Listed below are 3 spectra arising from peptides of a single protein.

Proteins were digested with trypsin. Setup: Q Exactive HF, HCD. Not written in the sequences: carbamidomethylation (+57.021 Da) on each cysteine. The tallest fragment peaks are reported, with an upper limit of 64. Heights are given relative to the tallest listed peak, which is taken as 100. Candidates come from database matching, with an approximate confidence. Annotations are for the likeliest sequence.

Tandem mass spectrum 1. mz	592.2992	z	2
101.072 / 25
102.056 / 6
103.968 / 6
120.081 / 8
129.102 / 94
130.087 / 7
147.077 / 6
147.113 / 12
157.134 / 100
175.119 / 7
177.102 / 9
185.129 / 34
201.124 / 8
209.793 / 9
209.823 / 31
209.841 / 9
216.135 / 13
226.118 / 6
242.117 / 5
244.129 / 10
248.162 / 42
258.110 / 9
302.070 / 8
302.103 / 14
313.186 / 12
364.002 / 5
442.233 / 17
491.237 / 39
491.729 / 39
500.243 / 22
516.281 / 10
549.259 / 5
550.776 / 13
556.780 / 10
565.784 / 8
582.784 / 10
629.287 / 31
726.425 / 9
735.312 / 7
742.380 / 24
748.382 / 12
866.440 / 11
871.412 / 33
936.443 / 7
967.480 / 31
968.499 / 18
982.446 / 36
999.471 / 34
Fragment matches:
101.072  imm. Q
102.056  imm. E
129.102  y1-H2O
130.087  y1-NH3
147.113  y1
157.134  a2
185.129  b2
248.162  y2
258.110  int(QE)
313.186  b3
442.233  b4
491.237  y8-H2O++
491.729  y8-NH3++
500.243  y8++
556.780  y9++
629.287  y5
742.380  y6
871.412  y7
936.443  b8
982.446  y8-NH3
999.471  y8
Peptide: AIQELHDETK (near certain)

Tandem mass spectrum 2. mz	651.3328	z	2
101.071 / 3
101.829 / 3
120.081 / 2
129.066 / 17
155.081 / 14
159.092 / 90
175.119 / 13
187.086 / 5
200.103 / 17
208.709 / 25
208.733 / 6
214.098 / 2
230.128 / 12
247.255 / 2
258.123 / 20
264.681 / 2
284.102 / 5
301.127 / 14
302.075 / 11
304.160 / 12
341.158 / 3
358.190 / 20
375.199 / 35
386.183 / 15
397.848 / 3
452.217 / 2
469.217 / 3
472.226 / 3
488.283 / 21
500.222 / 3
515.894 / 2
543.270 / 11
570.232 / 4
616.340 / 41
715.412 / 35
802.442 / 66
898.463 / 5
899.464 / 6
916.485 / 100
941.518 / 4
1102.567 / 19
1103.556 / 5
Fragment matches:
101.071  a2
129.066  b2
159.092  imm. W
175.119  y1
200.103  b3
230.128  int(AW-CO)
258.123  int(AW)
301.127  int(WN)
304.160  y2
358.190  a4
375.199  y3
386.183  b4
488.283  y4
500.222  b5
543.270  y9-NH3++
570.232  b6-NH3
616.340  y5
715.412  y6
802.442  y7
899.464  y8-NH3
916.485  y8
1102.567  y9
Peptide: GAAWNSVQIAER (near certain)

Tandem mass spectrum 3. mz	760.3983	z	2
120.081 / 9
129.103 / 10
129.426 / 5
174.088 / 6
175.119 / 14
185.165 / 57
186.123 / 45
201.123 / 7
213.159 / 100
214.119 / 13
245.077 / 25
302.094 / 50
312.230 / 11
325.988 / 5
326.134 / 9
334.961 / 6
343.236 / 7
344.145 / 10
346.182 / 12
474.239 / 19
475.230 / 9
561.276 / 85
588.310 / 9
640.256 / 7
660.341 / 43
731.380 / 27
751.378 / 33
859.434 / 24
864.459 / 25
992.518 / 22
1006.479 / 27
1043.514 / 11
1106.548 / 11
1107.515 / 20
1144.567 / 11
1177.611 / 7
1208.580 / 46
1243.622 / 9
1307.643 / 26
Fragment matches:
175.119  y1
185.165  a2
201.123  int(VT)
213.159  b2
312.230  b3
346.182  y3
474.239  y5
561.276  y6
660.341  y7
731.380  y8
859.434  y9
1006.479  y10
1107.515  y11
1144.567  y12-CH4SO
1208.580  y12
1307.643  y13
Peptide: VIVTTM[Oxidation]QAVSGAGNR (near certain)
Apparently also in the isolation window: EDVANGAIYINGER (2+), giving b2 245.077, b3 344.145, y5 588.310, y6 751.378, y7 864.459, y9 992.518

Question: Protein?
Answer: Aspartate-semialdehyde dehydrogenase (asd, A0A3S6QPN3, Liquorilactobacillus hordei).

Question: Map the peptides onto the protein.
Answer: VIVTTMQAVSGAGNR (150-164), AIQELHDETK (165-174), GAAWNSVQIAER (327-338).

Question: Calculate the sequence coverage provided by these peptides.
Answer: Out of 349 residues, 37; that is 11%.